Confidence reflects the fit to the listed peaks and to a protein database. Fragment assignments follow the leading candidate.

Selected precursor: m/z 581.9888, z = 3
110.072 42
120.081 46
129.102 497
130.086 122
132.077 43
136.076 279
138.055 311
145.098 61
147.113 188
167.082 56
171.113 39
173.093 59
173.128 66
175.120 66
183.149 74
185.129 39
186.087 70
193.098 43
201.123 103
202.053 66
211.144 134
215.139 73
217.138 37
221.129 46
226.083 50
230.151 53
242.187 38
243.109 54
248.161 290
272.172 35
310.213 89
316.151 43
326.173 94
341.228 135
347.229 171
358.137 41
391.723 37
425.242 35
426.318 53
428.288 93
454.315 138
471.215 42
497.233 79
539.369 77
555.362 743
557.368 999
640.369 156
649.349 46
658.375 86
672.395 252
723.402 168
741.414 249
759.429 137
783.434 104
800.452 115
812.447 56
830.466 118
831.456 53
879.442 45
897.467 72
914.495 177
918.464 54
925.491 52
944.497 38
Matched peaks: {"y1-H2O": 129.102, "y1-NH3": 130.086, "internal-TA-CO": 145.098, "y1": 147.113, "internal-TA": 173.093, "internal-LS-CO": 173.128, "internal-PL-CO": 183.149, "internal-AN": 186.087, "internal-LS": 201.123, "internal-PL": 211.144, "y2-H2O": 230.151, "b2": 242.187, "internal-NQ": 243.109, "y2": 248.161, "internal-PLV": 310.213, "internal-SVE": 316.151, "internal-DPL": 326.173, "y3": 347.229, "internal-NQD": 358.137, "y7-H2O^2": 391.723, "internal-DPLV": 425.242, "b4": 428.288, "y5": 557.368, "b6-H2O": 640.369, "b6": 658.375, "y6": 672.395, "b7-H2O": 741.414, "b7": 759.429, "y7-NH3": 783.434, "y7": 800.452, "b8-H2O": 812.447, "b8": 830.466, "y8-NH3": 897.467, "y8": 914.495, "b9": 944.497}
Top hit: KLSVETTANQDPLVTK
Estimated confidence: firm
Modified residues: none | Formula: C75H130N20O27 | Theoretical neutral mass: 1742.9414 Da | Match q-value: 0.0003 | Protein match: Superoxide dismutase (LOC100825602, I1HKJ7) | Protein positions: 165-180 | Protein's organism: Brachypodium distachyon | Neutral mass: 1742.945 Da | Order taken from the database: K1-L2, S3-V4, E5-T6, P12-L13

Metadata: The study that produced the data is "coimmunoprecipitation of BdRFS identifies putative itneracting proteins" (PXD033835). The sample under study is from Brachypodium distachyon. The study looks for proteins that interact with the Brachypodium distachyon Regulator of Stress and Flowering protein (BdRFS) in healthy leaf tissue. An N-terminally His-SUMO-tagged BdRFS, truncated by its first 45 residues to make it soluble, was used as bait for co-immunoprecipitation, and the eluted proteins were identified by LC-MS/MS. Sample conditions: material: leaf; health: healthy; extract: co-immunoprecipitation eluate, in-gel trypsin digest. Digestion was done with trypsin. What were the spectra measured on? Q Exactive HF. These are deconvoluted peaks, so an ion of higher charge, the precursor included, can appear at its 1+ m/z.